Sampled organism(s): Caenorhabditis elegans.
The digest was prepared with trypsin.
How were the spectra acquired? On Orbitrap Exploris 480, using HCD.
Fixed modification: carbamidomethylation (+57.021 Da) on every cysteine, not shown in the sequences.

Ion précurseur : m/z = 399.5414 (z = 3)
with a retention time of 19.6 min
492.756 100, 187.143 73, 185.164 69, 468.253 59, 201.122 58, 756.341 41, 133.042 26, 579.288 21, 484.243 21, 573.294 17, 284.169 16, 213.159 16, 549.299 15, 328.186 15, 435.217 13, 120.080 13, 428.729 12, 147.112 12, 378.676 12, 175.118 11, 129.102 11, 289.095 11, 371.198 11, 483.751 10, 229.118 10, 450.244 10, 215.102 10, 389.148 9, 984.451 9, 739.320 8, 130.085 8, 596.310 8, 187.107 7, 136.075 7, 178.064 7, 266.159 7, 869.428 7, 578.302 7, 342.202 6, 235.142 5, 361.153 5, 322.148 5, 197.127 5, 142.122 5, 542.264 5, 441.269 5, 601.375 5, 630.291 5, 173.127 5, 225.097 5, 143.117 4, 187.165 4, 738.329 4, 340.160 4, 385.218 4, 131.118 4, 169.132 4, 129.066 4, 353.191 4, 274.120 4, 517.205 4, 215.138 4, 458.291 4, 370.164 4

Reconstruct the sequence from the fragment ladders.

Precursor m/z 399.5414 at 3+ works out to 1195.602 Da neutral mass.

Beginning at water plus a proton (19.018), read the y ions from the C-terminus:
y1 147.112: +128.094 = K
y2 284.169: +137.057 = H
y3 371.198: +87.029 = S
y4 468.253: +97.055 = P
y5 596.310: +128.057 = Q
y6 756.341: +160.031 = C(+57.02)
y7 869.428: +113.087 = L/I
y8 984.451: +115.023 = D
Mass difference, last y ion to MH+: 212.16 = maybe L/I + V; order not shown

Beginning at a proton (1.007), read the b ions from the N-terminus:
b2 213.159: +212.152 = maybe L/I + V; order not shown
b3 328.186: +115.027 = D
b4 441.269: +113.083 = L/I

Partial sequence: [212.152 Da]DLCQPSHK. I and L are not distinguished.

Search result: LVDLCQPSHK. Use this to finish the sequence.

212.152 = LV (calculated 212.152)
Peptide mass: 1195.602 Da (calculated).

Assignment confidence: very high, 99%
Annotated peaks:
129.102  y(1)-H2O
130.085  y(1)-NH3
133.042  C(cam) immonium
147.112  y(1)
185.164  a(2)
187.107  int. VD-CO
201.122  int. DL-CO
213.159  b(2)
215.102  int. VD
225.097  int. SH
229.118  int. DL
266.159  y(2)-H2O
274.120  int. LC
284.169  y(2)
289.095  int. CQ
322.148  int. PSH
328.186  b(3)
353.191  y(3)-H2O
370.164  y(6)-NH3(2+)
371.198  y(3)
378.676  y(6)(2+)
389.148  int. DLC
435.217  y(7)(2+)
441.269  b(4)
450.244  y(4)-H2O
468.253  y(4)
517.205  int. DLCQ
542.264  y(9)(2+)
578.302  y(5)-H2O
579.288  y(5)-NH3
596.310  y(5)
738.329  y(6)-H2O
739.320  y(6)-NH3
756.341  y(6)
869.428  y(7)
984.451  y(8)